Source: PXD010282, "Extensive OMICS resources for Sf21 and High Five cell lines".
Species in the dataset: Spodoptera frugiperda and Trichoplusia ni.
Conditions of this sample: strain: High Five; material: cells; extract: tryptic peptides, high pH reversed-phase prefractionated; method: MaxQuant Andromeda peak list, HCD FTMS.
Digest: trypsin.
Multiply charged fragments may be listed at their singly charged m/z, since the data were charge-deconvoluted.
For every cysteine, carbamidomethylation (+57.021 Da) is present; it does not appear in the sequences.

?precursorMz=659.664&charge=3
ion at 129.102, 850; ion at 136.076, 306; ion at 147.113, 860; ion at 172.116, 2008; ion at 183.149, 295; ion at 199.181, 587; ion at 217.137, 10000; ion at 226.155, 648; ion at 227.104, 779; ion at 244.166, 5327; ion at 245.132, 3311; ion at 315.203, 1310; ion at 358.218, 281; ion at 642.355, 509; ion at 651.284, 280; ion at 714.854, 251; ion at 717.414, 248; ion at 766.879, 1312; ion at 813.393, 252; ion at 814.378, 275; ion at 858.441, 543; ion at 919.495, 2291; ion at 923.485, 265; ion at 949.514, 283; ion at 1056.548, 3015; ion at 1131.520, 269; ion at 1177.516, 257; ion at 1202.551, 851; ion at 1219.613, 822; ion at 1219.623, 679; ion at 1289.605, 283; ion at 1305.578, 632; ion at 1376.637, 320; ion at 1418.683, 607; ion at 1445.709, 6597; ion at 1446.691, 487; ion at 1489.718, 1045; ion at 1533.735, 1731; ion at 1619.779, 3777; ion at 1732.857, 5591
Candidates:
1. MLLSSPEYHSFEQLAPK | 99%
Elemental formula: C90H137N21O27S
Share of listed intensity explained: 78%
Bond coverage: 10 of 16
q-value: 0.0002
Species: Trichoplusia ni
Neutral mass: 1975.970 Da
Residues whose order the peaks leave open: M1-L2, P6-E7, S10-L14
Peak assignments:
ion at 129.102, 850 (y1-H2O); ion at 136.076, 306 (immonium Y); ion at 147.113, 860 (y1); ion at 172.116, 2008 (n/a); ion at 183.149, 295 (n/a); ion at 199.181, 587 (n/a); ion at 217.137, 10000 (a2); ion at 226.155, 648 (y2-H2O); ion at 227.104, 779 (internal PE); ion at 244.166, 5327 (y2); ion at 245.132, 3311 (b2); ion at 315.203, 1310 (y3); ion at 358.218, 281 (b3); ion at 642.355, 509 (n/a); ion at 651.284, 280 (n/a); ion at 714.854, 251 (n/a); ion at 717.414, 248 (n/a); ion at 766.879, 1312 (y13++); ion at 813.393, 252 (n/a); ion at 814.378, 275 (n/a); ion at 858.441, 543 (n/a); ion at 919.495, 2291 (y8); ion at 923.485, 265 (n/a); ion at 949.514, 283 (n/a); ion at 1056.548, 3015 (y9); ion at 1131.520, 269 (n/a); ion at 1177.516, 257 (n/a); ion at 1202.551, 851 (n/a); ion at 1219.613, 822 (y10); ion at 1219.623, 679 (n/a); ion at 1289.605, 283 (n/a); ion at 1305.578, 632 (n/a); ion at 1376.637, 320 (n/a); ion at 1418.683, 607 (n/a); ion at 1445.709, 6597 (y12); ion at 1446.691, 487 (n/a); ion at 1489.718, 1045 (n/a); ion at 1533.735, 1731 (n/a); ion at 1619.779, 3777 (y14); ion at 1732.857, 5591 (y15)